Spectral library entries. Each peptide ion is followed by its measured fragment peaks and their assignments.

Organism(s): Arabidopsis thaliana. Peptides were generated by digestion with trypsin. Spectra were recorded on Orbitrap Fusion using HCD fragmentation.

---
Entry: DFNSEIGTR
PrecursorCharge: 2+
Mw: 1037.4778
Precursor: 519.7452
peakList:
- [86.096, 9, "L/I immonium"]
- [86.380, 1]
- [87.055, 8, "N immonium"]
- [88.039, 7, "a1"]
- [102.054, 1, "E immonium"]
- [120.080, 19, "F immonium"]
- [129.102, 1]
- [130.065, 2]
- [147.113, 1]
- [158.092, 2, "y1-NH3"]
- [172.075, 1]
- [174.087, 2, "int NS-CO"]
- [175.086, 7]
- [175.119, 9, "y1"]
- [181.636, 2]
- [184.072, 1, "int NS-H2O"]
- [190.086, 3]
- [202.082, 5, "int NS"]
- [215.138, 1]
- [217.096, 6]
- [218.080, 2]
- [235.107, 100, "a2"]
- [245.091, 2, "b2-H2O"]
- [254.124, 1]
- [262.119, 3, "int FN"]
- [263.102, 13, "b2"]
- [276.166, 3, "y2"]
- [310.176, 3]
- [313.114, 2, "int NSE-H2O"]
- [314.099, 1]
- [316.161, 3, "y3-NH3"]
- [331.125, 3, "int NSE"]
- [333.188, 22, "y3"]
- [357.684, 2]
- [359.134, 1, "b3-H2O"]
- [363.167, 2]
- [377.144, 3, "b3"]
- [380.193, 3]
- [380.686, 2]
- [429.248, 2, "y4-NH3"]
- [446.165, 1, "b4-H2O"]
- [446.272, 24, "y4"]
- [447.166, 2]
- [464.178, 1, "b4"]
- [558.184, 1]
- [558.306, 2]
- [575.314, 10, "y5"]
- [576.317, 13]
- [644.337, 2, "y6-H2O"]
- [645.338, 3]
- [662.345, 20, "y6"]
- [663.348, 31]
- [673.328, 2]
- [742.349, 2]
- [758.381, 2, "y7-H2O"]
- [759.369, 15, "y7-NH3"]
- [760.363, 20]
- [776.388, 23, "y7"]
- [777.390, 54]
- [788.356, 1]
- [917.417, 2]
- [926.419, 3]
- [934.436, 4]
- [935.427, 3]
Est. probability: 99%